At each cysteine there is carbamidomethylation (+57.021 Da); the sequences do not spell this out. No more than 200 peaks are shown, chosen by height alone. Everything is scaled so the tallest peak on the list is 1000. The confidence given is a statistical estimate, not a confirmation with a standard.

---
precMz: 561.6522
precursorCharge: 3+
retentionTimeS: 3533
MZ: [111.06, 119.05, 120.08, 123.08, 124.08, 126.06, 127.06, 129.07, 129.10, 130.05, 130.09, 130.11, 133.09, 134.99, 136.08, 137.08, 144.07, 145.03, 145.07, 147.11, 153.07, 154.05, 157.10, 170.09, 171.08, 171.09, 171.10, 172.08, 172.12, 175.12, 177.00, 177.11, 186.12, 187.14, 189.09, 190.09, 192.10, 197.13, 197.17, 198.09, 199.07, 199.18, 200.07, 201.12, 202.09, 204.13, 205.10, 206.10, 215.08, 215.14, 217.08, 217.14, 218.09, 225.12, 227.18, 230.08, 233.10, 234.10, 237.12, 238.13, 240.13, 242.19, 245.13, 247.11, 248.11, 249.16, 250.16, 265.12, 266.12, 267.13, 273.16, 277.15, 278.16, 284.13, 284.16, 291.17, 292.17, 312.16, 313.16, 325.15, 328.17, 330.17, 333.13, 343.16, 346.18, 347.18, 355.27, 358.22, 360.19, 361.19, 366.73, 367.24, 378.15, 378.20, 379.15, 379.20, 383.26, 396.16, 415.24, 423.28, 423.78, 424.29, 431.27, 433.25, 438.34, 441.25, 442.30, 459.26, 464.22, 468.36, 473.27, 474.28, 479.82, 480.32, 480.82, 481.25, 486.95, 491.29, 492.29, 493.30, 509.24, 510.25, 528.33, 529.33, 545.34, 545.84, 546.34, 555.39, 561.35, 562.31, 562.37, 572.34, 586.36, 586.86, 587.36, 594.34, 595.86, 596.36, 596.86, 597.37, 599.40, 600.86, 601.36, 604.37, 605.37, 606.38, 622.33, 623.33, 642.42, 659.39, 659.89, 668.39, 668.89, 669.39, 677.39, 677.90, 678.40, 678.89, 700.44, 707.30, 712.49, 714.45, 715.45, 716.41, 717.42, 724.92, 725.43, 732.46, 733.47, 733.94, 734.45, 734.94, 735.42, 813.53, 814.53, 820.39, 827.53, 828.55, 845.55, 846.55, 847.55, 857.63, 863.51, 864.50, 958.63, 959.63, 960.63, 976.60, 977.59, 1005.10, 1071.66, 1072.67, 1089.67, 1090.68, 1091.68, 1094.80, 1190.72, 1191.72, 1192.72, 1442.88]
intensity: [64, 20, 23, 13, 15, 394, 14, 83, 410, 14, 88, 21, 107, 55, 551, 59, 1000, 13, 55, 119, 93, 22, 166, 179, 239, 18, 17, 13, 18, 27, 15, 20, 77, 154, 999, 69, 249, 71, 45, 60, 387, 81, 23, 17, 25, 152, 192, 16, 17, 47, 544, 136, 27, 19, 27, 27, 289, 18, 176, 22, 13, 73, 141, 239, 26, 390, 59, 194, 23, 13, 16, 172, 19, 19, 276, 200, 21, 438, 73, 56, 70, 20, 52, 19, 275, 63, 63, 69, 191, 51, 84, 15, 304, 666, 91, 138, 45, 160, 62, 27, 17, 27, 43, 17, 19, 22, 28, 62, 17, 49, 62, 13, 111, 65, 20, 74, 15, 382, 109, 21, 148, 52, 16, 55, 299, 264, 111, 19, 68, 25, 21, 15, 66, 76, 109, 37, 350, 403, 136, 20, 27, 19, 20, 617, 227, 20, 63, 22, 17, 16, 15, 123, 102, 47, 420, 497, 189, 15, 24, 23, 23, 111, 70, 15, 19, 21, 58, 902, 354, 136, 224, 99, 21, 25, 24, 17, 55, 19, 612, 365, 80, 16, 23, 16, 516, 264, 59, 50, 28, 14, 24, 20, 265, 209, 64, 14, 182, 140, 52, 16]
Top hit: ESLYTKLMLLLSSGK
Assignment confidence: high, 99%
PTMs: none
Molecular formula: C76H131N17O23S
Theoretical neutral mass: 1681.9324 Da
Error: +1.4 ppm
Peaks accounted for:
129.10,y1-18
130.09,y1-17
130.11,y1-18 isotope
136.08,imm Y
137.08,imm Y isotope
147.11,y1
186.12,y2-18
189.09,a2
190.09,a2 isotope
199.07,b2-18
200.07,b2-18 isotope
204.13,y2
217.08,b2
218.09,b2 isotope
273.16,y3-18
291.17,y3
292.17,y3 isotope
312.16,b3-18
313.16,b3-18 isotope
330.17,b3
358.22,internal LML
360.19,y4-18
361.19,y4-18 isotope
378.20,y4
379.20,y4 isotope
473.27,y5-18
474.28,internal TKLM
491.29,y5
492.29,y5 isotope
545.34,y10(2+)
545.84,y10(2+) isotope
546.34,y10(2+) 2nd isotope
586.36,y6-18
586.86,y11-18(2+)
587.36,y11-18(2+) isotope
595.86,y11(2+)
596.36,y11(2+) isotope
596.86,y11(2+) 2nd isotope
597.37,y11(2+) 3rd isotope
604.37,y6
605.37,y6 isotope
606.38,y6 2nd isotope
668.39,y12-18(2+)
668.89,y12-18(2+) isotope
669.39,y12-18(2+) 2nd isotope
677.39,y12(2+)
677.90,y12(2+) isotope
678.40,y12(2+) 2nd isotope
725.43,y13-17(2+)
733.94,y13(2+)
734.45,y13(2+) isotope
1071.66,y10-18
1072.67,y10-18 isotope
1089.67,y10
1090.68,y10 isotope
1091.68,y10 2nd isotope
1190.72,y11
1191.72,y11 isotope
1192.72,y11 2nd isotope

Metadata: Species of origin: Homo sapiens. Acquired with HCD fragmentation.